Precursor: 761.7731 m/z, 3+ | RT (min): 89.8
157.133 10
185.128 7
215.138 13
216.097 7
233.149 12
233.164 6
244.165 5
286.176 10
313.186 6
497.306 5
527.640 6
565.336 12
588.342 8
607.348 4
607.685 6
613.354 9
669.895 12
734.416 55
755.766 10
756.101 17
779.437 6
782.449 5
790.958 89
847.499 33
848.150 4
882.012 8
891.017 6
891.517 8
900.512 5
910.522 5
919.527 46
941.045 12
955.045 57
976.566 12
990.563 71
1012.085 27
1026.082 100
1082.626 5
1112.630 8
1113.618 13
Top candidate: no confident match
Neutral mass: 2282.297 Da

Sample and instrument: Material from Drosophila melanogaster was analysed. Experimental condition: material: ovary; extract: streptavidin-enriched biotinylated peptides. The protease used was trypsin. Instrument: Orbitrap Eclipse, HCD.